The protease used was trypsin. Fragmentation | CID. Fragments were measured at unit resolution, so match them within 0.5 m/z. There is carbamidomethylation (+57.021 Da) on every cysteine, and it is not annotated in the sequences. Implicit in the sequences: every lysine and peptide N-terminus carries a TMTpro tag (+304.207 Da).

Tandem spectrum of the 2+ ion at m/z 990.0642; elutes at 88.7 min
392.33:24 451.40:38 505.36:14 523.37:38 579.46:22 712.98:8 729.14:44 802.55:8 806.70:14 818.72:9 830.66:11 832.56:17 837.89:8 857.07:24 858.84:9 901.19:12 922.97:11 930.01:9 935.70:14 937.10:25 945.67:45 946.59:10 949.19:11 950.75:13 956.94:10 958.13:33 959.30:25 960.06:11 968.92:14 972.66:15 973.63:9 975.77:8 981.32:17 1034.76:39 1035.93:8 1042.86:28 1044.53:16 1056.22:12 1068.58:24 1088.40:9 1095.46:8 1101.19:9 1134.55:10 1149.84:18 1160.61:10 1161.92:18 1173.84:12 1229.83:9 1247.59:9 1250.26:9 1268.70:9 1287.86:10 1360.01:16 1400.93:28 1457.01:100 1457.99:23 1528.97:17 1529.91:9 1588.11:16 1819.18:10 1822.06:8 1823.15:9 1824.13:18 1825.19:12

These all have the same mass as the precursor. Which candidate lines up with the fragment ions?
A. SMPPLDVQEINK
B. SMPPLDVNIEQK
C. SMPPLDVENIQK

Answer: C
Matches among the b and y ions: 14 for A, 16 for B and 19 for C.

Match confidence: high, 99%
What each peak is: 392.33 b1, 451.40 y1, 505.36 b2-H2O, 523.37 b2, 579.46 y2, 729.14 y10^2, 802.55 a5, 806.70 y4, 830.66 b5, 935.70 y5, 945.67 b6, 946.59 b6 isotope, 981.32 parent-H2O^2, 1034.76 y6, 1035.93 y6 isotope, 1044.53 b7, 1149.84 y7, 1173.84 b8, 1287.86 b9, 1360.01 y9, 1400.93 b10, 1457.01 y10, 1457.99 y10 isotope, 1528.97 b11, 1529.91 b11 isotope, 1588.11 y11